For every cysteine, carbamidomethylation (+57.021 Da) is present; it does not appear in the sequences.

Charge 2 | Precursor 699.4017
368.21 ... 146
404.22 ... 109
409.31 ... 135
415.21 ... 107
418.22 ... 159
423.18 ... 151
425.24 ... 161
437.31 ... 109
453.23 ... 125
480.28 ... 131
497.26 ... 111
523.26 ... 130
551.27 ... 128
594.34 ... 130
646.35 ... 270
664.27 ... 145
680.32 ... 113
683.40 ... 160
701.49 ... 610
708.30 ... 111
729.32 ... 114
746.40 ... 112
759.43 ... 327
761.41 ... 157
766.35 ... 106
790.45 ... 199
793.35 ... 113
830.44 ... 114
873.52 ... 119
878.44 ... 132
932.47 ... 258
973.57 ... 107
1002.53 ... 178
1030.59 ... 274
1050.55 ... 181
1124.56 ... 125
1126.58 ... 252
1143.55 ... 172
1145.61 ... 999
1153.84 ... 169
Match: (+26.02)-IIDGTLLTQIER [0.40]; else another sequence or form [0.60]
Fragment matches:
mz,ion
646.35,y5
759.43,y6
973.57,y8
1030.59,y9
1145.61,y10
368.21,b3
425.24,b4

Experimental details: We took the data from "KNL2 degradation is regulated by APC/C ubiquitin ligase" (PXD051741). The sample is from Arabidopsis thaliana. Enzymatic digestion was performed using trypsin. Acquisition was done on maXis.